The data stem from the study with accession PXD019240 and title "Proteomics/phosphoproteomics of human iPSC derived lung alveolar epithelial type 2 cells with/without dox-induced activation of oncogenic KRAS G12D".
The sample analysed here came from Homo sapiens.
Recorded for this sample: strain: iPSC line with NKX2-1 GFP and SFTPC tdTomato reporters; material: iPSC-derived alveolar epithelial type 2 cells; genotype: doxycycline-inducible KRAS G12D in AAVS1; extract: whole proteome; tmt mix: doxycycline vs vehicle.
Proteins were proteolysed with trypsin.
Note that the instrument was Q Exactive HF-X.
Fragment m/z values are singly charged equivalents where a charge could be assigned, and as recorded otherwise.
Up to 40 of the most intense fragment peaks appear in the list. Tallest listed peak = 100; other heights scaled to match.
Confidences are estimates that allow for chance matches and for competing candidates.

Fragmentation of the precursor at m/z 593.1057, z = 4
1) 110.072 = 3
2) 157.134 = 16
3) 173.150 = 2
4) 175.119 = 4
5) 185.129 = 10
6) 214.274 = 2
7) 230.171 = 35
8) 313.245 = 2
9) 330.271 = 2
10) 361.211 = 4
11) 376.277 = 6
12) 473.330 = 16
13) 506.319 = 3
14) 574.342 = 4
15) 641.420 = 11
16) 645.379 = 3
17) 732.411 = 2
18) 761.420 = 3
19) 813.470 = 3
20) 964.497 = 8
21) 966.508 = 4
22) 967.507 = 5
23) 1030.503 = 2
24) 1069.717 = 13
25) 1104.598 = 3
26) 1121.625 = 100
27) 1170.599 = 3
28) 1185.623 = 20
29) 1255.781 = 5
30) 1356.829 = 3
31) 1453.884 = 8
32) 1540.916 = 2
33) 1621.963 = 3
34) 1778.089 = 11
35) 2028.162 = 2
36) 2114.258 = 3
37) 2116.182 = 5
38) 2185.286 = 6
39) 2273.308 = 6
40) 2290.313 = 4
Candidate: ALASEK[TMT6plex]SPTADAK[TMT6plex]PAPK[TMT6plex] (99%)
PTMs: a TMT 6/10/11-plex tag on K6, a TMT 6/10/11-plex tag on K13 and a TMT 6/10/11-plex tag on K17 | Mass error: +0.1 ppm | Intensity explained: 41% | From protein: Ladinin-1 (LAD1, O00515) | Position in protein: 266-282 | Species: Homo sapiens | Neutral mass: 2368.394 Da
Annotation:
a2	157.134
b2	185.129
whole tag	230.171
y1	376.277
y2	473.330
SEK[TMT6plex] internal	574.342
y4	641.420
ASEK[TMT6plex] internal	645.379
PTADAK[TMT6plex] internal	813.470
y6	1069.717
y8	1255.781
y9	1356.829
y10	1453.884
y11	1540.916
y14	2114.258
y15	2185.286